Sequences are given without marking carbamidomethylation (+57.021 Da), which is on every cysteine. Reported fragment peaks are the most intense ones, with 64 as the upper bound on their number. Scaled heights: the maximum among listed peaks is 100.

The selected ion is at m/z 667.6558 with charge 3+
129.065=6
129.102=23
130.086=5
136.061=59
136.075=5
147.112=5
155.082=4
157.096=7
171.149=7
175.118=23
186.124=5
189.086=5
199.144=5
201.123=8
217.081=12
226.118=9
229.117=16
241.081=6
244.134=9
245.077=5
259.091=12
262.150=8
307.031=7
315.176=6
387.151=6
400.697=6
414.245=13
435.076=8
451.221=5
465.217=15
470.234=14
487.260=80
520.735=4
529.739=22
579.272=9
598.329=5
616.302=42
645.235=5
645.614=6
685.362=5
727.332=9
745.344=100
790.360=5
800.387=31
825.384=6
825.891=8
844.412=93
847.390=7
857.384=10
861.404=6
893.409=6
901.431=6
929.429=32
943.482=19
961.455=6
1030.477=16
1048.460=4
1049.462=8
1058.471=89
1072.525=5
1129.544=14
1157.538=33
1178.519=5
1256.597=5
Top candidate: ASRVPSSDEEVVEEPQSR (secure, 99%)
Modifications: none
Elemental formula: C81H133N25O34
Monoisotopic mass: 1999.9447 Da
Matched intensity: 79%
Backbone bonds with an ion: 13 of 17
Order not shown by the fragments: A1-R3, P5-S6, P15-Q16
Assigned peaks: 175.118 (y(1)); 262.150 (y(2)); 487.260 (y(4)); 244.134 (y(4)++); 616.302 (y(5)); 745.344 (y(6)); 844.412 (y(7)); 943.482 (y(8)); 1072.525 (y(9)); 315.176 (b(3)); 414.245 (b(4)); 598.329 (b(6)); 685.362 (b(7)); 800.387 (b(8)); 400.697 (b(8)++); 929.429 (b(9)); 465.217 (b(9)++); 1058.471 (b(10)); 529.739 (b(10)++); 1157.538 (b(11)); 579.272 (b(11)++); 1256.597 (b(12)); 470.234 (y(4)-NH3); 727.332 (y(6)-H2O); 520.735 (b(10)-H2O++); 861.404 (b(16)-H2O++); 901.431 (a(9)); 1030.477 (a(10)); 1129.544 (a(11)); 171.149 (int(VV-CO)); 199.144 (int(VV)); 201.123 (int(EV-CO)); 217.081 (int(DE-CO)); 226.118 (int(PQ)); 229.117 (int(EV)); 241.081 (int(EE-H2O)); 245.077 (int(DE)); 259.091 (int(EE)); 387.151 (int(PSSD)); 645.235 (int(PSSDEE))

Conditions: The analysed material came from Homo sapiens. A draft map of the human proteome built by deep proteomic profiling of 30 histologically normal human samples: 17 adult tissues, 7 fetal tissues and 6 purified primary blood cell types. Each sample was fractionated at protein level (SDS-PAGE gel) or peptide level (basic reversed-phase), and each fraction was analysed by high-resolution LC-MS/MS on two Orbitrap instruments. Sample conditions: clinical group: histologically normal; time: fetal; material: heart; extract: basic reversed-phase peptide fractionation; method: basic reversed-phase fractionation, LTQ Orbitrap Elite; fraction: 18. Proteolysis was carried out with trypsin. MS/MS fragmentation: HCD.